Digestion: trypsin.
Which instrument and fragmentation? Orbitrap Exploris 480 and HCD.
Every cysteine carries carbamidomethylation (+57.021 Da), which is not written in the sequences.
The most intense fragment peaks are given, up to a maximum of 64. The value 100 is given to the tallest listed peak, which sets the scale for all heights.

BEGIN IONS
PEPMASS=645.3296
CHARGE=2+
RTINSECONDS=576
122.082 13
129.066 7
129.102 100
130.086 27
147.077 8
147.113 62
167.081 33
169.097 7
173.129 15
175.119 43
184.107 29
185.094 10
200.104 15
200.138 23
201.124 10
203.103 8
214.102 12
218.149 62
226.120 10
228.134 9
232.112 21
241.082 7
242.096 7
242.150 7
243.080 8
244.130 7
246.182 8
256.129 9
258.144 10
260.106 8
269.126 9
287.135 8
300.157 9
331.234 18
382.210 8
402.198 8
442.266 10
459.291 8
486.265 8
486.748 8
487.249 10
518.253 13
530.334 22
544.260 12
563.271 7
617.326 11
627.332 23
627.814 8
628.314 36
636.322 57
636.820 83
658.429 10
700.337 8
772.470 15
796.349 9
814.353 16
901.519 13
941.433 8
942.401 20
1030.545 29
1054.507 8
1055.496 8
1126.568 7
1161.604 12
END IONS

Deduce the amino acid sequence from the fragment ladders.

The precursor ion (m/z 645.3296, charge 2+) has a neutral mass of 1288.645 Da.

The y-ion series, read from the C-terminus, with a start of 19.018 (water plus a proton):
y1 147.113: +128.095 = K
y2 218.149: +71.036 = A
y3 331.234: +113.085 = L/I
y4 459.291: +128.057 = Q
y5 530.334: +71.043 = A
y6 658.429: +128.095 = K
y7 772.470: +114.041 = N
y8 901.519: +129.049 = E
y9 1030.545: +129.026 = E
y10 1161.604: +131.059 = M
Taking the last y ion from MH+ leaves 128.05 = Q

Peptide matched to the spectrum: QMEENKAQIAK, computed mass 1288.645 Da. Telling L from I takes more than these masses.

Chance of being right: 0.99
Fragment annotation: 129.102 = y1-H2O; 130.086 = y1-NH3; 147.113 = y1; 200.104 = internal AQ; 200.138 = y2-H2O; 201.124 = y2-NH3; 218.149 = y2; 232.112 = a2; 242.096 = b2-H2O; 242.150 = internal QI; 243.080 = b2-NH3; 260.106 = b2; 331.234 = y3; 442.266 = y4-NH3; 459.291 = y4; 530.334 = y5; 563.271 = b10-H2O++; 636.322 = precursor-H2O++; 636.820 = precursor-NH3++; 658.429 = y6; 772.470 = y7; 814.353 = b7-NH3; 901.519 = y8; 941.433 = b8-H2O; 942.401 = b8-NH3; 1030.545 = y9; 1054.507 = b9-H2O; 1055.496 = b9-NH3; 1161.604 = y10